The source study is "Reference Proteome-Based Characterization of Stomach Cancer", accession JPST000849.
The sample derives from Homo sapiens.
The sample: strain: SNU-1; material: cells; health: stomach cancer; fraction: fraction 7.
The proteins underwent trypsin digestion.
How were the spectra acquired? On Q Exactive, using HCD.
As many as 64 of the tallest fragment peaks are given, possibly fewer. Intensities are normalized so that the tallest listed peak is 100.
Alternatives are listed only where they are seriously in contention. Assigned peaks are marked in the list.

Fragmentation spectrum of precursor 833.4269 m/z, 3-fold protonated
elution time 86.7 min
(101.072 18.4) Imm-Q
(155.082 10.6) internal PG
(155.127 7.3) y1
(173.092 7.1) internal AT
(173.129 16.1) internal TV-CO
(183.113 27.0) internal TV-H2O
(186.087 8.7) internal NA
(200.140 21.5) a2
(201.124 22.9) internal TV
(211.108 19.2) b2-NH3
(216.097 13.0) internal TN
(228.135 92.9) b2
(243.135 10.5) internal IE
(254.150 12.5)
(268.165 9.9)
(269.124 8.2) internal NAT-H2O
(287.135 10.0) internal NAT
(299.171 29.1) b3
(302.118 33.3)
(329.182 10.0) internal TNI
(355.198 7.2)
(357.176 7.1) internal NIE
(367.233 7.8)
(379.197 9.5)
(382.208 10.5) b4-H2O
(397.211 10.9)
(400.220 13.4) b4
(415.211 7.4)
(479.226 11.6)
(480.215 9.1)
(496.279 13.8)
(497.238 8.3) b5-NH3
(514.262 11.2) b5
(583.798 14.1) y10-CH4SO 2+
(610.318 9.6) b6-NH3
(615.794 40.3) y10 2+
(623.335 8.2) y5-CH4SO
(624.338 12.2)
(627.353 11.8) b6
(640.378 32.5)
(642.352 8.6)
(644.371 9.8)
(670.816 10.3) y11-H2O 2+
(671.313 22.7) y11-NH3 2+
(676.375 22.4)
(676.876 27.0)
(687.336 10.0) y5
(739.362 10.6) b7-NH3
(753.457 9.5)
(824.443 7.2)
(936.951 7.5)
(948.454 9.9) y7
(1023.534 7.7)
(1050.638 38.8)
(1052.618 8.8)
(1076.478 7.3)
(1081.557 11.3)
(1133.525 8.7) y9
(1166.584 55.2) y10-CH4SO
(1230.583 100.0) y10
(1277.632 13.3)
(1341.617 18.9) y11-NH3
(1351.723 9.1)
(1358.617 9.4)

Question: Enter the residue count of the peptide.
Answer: 22 residues in total.

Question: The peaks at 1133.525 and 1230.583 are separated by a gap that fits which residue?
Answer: The distance between the peaks is 97.058, which fits the residue mass of proline (P), 97.053.

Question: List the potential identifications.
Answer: LNATNIELATVQPGQNFHM(ox)FTK(+8) - 99%

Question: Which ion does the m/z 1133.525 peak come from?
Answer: For m/z 1133.525, the assignment is y9: the last 9 residues (GQNFHMFTK), charge 1+.

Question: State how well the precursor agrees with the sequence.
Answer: Theoretical m/z = 833.4244, thus error = +3.0 ppm.

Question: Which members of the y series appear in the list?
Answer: y1, y5, y7, y9 and y10.

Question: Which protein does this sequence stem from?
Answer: Proteasome subunit alpha type-5 (PSMA5, P28066), residues 210 to 231.